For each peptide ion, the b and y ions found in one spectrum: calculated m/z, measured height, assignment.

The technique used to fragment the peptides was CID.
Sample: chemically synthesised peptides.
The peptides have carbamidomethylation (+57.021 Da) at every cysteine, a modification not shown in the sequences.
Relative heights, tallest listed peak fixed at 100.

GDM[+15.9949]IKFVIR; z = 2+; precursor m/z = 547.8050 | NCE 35
173.056[0.2] "b2"
175.119[9.5] "y1"
281.139[0.1] "b5++"
288.203[11.8] "y2"
320.091[40.3] "b3"
331.721[3.0] "y5++"
387.271[24.7] "y3"
388.263[7.3] "y6++"
404.207[0.3] "b7++"
433.175[10.4] "b4"
461.781[100.0] "y7++"
519.294[7.3] "y8++"
534.340[83.0] "y4"
561.270[1.3] "b5"
662.435[69.1] "y5"
708.339[5.5] "b6"
775.519[26.6] "y6"
807.407[7.8] "b7"
920.491[12.4] "b8"
922.554[0.8] "y7"

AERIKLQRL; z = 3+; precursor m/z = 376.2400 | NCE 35
132.102[2.3] "y1"
179.098[0.9] "b3++"
201.087[8.2] "b2"
208.634[3.7] "y3++"
235.640[0.3] "b4++"
265.176[37.3] "y4++"
288.203[13.7] "y2"
299.687[10.0] "b5++"
329.224[10.2] "y5++"
356.229[66.7] "b6++"
357.188[30.4] "b3"
385.766[3.5] "y6++"
416.262[100.0] "y3"
420.259[0.9] "b7++"
463.817[40.3] "y7++"
470.272[33.0] "b4"
498.309[0.5] "b8++"
528.338[35.9] "y8++"
529.346[91.0] "y4"
598.367[43.3] "b5"
657.441[3.0] "y5"
711.451[0.8] "b6"
770.525[0.2] "y6"
839.510[0.3] "b7"

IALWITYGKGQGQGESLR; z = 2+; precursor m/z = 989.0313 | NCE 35
288.203[0.6] "y2"
298.213[2.2] "b3"
375.235[7.1] "y3"
466.233[1.0] "y9++"
484.292[15.0] "b4"
504.278[1.4] "y4"
530.281[1.7] "y10++"
552.316[2.0] "b10++"
558.791[1.6] "y11++"
561.299[10.2] "y5"
597.376[6.4] "b5"
616.345[0.9] "b11++"
640.323[2.2] "y12++"
644.856[0.1] "b12++"
689.358[3.5] "y6"
690.847[6.2] "y13++"
698.424[3.9] "b6"
737.396[0.9] "b14++"
746.379[22.7] "y7"
747.389[23.0] "y14++"
845.433[0.8] "b16++"
861.487[9.2] "b7"
874.438[11.0] "y8"
896.971[35.9] "y16++"
901.975[3.7] "b17++"
918.508[5.7] "b8"
931.459[100.0] "y9"
932.489[43.5] "y17++"
1046.603[6.1] "b9"
1059.554[19.9] "y10"
1103.625[5.4] "b10"
1116.576[74.6] "y11"
1231.683[11.0] "b11"
1279.639[41.4] "y12"
1288.705[1.2] "b12"
1380.687[72.7] "y13"
1416.763[3.3] "b13"
1473.785[0.9] "b14"
1493.771[23.4] "y14"
1602.828[5.2] "b15"
1679.850[3.6] "y15"
1689.859[2.4] "b16"
1792.934[0.3] "y16"
1802.944[5.8] "b17"

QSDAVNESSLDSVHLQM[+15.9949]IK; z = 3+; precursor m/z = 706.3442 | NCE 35
216.098[0.3] "b2"
260.197[0.8] "y2"
268.149[0.3] "y4++"
331.125[0.7] "b3"
393.221[5.3] "y6++"
402.162[0.5] "b4"
407.232[1.5] "y3"
442.755[1.0] "y7++"
486.271[9.3] "y8++"
501.230[1.1] "b5"
535.291[3.9] "y4"
543.784[3.9] "y9++"
600.326[2.3] "y10++"
615.273[0.4] "b6"
643.842[6.4] "y11++"
648.375[5.4] "y5"
687.358[16.8] "y12++"
735.329[0.6] "b14++"
744.316[1.2] "b7"
751.880[14.8] "y13++"
785.434[8.3] "y6"
791.871[1.5] "b15++"
808.901[100.0] "y14++"
855.900[0.9] "b16++"
858.435[30.7] "y15++"
884.502[1.4] "y7"
893.954[9.5] "y16++"
918.380[0.5] "b9"
929.418[6.1] "b17++"
951.467[17.2] "y17++"
971.534[1.5] "y8"
985.960[1.9] "b18++"
994.983[4.6] "y18++"
1031.464[0.2] "b10"
1086.561[1.4] "y9"
1146.491[0.4] "b11"
1199.645[0.7] "y10"
1286.677[0.1] "y11"
1373.709[0.2] "y12"

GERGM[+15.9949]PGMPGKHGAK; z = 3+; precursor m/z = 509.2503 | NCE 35
147.113[1.5] "y1"
172.090[3.1] "b3++"
187.071[0.4] "b2"
218.150[0.4] "y2"
274.118[0.6] "b5++"
275.171[3.5] "y3"
299.177[0.2] "y6++"
322.645[2.5] "b6++"
343.172[5.3] "b3"
347.703[63.3] "y7++"
351.155[36.9] "b7++"
400.194[2.6] "b4"
412.230[19.0] "y4"
413.224[8.1] "y8++"
416.676[72.9] "b8++"
441.734[1.7] "y9++"
465.202[3.8] "b9++"
490.261[11.5] "y10++"
493.713[6.7] "b10++"
547.229[4.9] "b5"
557.760[2.7] "b11++"
563.778[1.5] "y11++"
592.289[3.8] "y12++"
597.347[12.6] "y6"
626.290[5.8] "b12++"
644.282[3.9] "b6"
654.800[6.1] "b13++"
690.319[29.2] "b14++"
694.399[100.0] "y7"
701.304[8.9] "b7"
825.440[3.2] "y8"
832.344[36.5] "b8"
882.461[0.7] "y9"
986.418[1.0] "b10"
1114.513[0.6] "b11"

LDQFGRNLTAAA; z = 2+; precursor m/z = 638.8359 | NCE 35
229.118[0.5] "b2"
232.129[2.4] "y3"
333.177[3.9] "y4"
357.177[2.1] "b3"
359.188[0.1] "b6++"
387.217[0.1] "y8++"
416.209[0.2] "b7++"
446.261[0.7] "y5"
460.751[0.1] "y9++"
472.751[1.7] "b8++"
504.245[2.0] "b4"
523.275[4.0] "b9++"
524.780[5.6] "y10++"
558.793[48.9] "b10++"
560.304[2.0] "y6"
561.267[0.6] "b5"
582.294[0.6] "y11++"
594.312[100.0] "b11++"
716.405[1.2] "y7"
717.368[3.4] "b6"
773.426[4.9] "y8"
831.411[2.4] "b7"
920.495[4.1] "y9"
944.495[14.4] "b8"
1045.542[15.4] "b9"
1048.553[0.7] "y10"
1116.580[9.3] "b10"
1163.580[0.1] "y11"
1187.617[0.1] "b11"

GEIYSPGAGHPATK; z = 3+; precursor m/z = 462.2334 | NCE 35
147.113[0.2] "y1"
160.102[0.2] "y3++"
187.071[11.8] "b2"
248.160[0.3] "y2"
277.158[0.7] "y5++"
300.155[10.2] "b3"
305.669[0.2] "y6++"
341.188[0.1] "y7++"
369.698[4.0] "y8++"
416.250[3.1] "y4"
418.225[14.9] "y9++"
461.741[0.7] "y10++"
485.225[0.1] "b10++"
533.751[0.3] "b11++"
543.272[55.7] "y11++"
550.251[1.3] "b5"
553.309[0.3] "y5"
599.814[100.0] "y12++"
610.331[2.7] "y6"
619.794[0.1] "b13++"
647.304[0.1] "b6"
681.368[0.8] "y7"
738.389[2.0] "y8"
775.362[0.1] "b8"
835.442[0.6] "y9"
922.474[0.2] "y10"

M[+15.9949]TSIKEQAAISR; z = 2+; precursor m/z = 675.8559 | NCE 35
249.090[25.1] "b2"
262.151[15.8] "y2"
323.188[0.7] "y6++"
336.122[5.3] "b3"
375.235[16.8] "y3"
417.705[3.0] "b7++"
446.272[26.8] "y4"
449.206[4.6] "b4"
451.756[24.1] "y8++"
453.223[3.3] "b8++"
508.298[6.2] "y9++"
517.309[26.6] "y5"
545.284[6.0] "b10++"
551.814[22.3] "y10++"
577.301[8.3] "b5"
588.800[2.9] "b11++"
602.338[12.1] "y11++"
645.368[74.9] "y6"
706.344[9.3] "b6"
774.410[100.0] "y7"
834.403[5.0] "b7"
902.505[96.8] "y8"
905.440[11.3] "b8"
976.477[3.7] "b9"
1015.589[29.2] "y9"
1089.561[8.6] "b10"
1102.621[27.1] "y10"
1176.593[4.0] "b11"
1203.669[4.9] "y11"

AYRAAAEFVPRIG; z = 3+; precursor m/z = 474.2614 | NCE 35
173.116[0.3] "y3++"
189.123[0.5] "y2"
221.642[8.6] "y4++"
235.108[0.7] "b2"
267.145[0.4] "b5++"
271.176[4.0] "y5++"
302.664[1.0] "b6++"
344.711[8.0] "y6++"
367.185[9.5] "b7++"
391.209[1.4] "b3"
409.232[3.5] "y7++"
440.719[33.0] "b8++"
442.277[100.0] "y4"
444.751[1.8] "y8++"
462.246[1.7] "b4"
480.269[0.2] "y9++"
490.253[44.9] "b9++"
533.283[2.3] "b5"
538.780[0.6] "b10++"
541.346[8.1] "y5"
593.838[1.5] "y11++"
604.320[3.3] "b6"
616.830[1.0] "b11++"
673.372[0.9] "b12++"
675.370[0.4] "y12++"
688.414[10.1] "y6"
733.363[8.9] "b7"
817.457[1.6] "y7"
880.431[16.3] "b8"
888.494[0.1] "y8"
979.500[2.2] "b9"

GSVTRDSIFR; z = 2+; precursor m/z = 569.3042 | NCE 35
175.119[15.7] "y1"
244.129[4.4] "b3"
251.143[0.7] "b5++"
319.169[0.9] "y5++"
322.187[10.9] "y2"
345.177[4.5] "b4"
352.172[1.3] "b7++"
397.219[3.9] "y6++"
408.714[2.4] "b8++"
435.271[9.8] "y3"
447.743[10.1] "y7++"
482.248[4.0] "b9++"
497.277[8.4] "y8++"
501.278[12.9] "b5"
522.303[100.0] "y4"
540.793[87.4] "y9++"
616.305[88.8] "b6"
637.330[37.6] "y5"
703.337[12.7] "b7"
793.432[2.7] "y6"
816.421[37.1] "b8"
894.479[13.2] "y7"
963.489[52.9] "b9"
993.548[1.4] "y8"
1080.580[0.2] "y9"